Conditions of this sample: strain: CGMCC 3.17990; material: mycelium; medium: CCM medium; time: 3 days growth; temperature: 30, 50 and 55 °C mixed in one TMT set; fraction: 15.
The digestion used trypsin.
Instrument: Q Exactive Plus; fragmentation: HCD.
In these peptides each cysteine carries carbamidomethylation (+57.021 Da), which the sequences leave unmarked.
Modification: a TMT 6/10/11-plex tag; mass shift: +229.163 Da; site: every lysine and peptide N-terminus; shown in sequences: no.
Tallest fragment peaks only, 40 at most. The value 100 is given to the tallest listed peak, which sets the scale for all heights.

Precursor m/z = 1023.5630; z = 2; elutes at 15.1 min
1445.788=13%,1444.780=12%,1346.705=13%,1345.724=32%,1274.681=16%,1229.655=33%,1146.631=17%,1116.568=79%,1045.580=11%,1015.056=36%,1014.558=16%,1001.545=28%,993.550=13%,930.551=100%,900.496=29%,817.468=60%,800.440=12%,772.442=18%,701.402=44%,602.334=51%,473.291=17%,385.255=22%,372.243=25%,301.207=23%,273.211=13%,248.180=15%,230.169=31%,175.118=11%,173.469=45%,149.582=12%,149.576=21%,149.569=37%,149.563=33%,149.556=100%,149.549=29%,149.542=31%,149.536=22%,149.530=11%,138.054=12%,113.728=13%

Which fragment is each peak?
175.118 = y1 +R; 385.255 = y3 +PI; 817.468 = y7; 930.551 = y8 +L; 1045.580 = y9 +D; 1146.631 = y10 +T; 1274.681 = y11 +Q; 1345.724 = y12 +A; 1444.780 = y13 +V; 301.207 = b1 +A; 372.243 = b2 +A; 473.291 = b3 +T; 602.334 = b4 +E; 701.402 = b5 +V; 772.442 = b6 +A; 900.496 = b7 +Q; 1001.545 = b8 +T; 1116.568 = b9 +D; 1229.655 = b10 +L; 800.440 = y7-17; 273.211 = a1; 1014.558 = prec-18^2; 1015.056 = prec-17^2; 230.169 = tag ion; 1445.788 = y13+i

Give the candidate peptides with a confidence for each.
AATEVAQTDLPPTHPIR
Confidence in the match: 0.99
Close rivals: none

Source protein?
Putative 14-3-3 protein (CTHT_0054410, G0SBQ5, Chaetomium thermophilum), residues 132 to 148.

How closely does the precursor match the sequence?
That is an error of +0.3 ppm, since the calculated m/z is 1023.5627.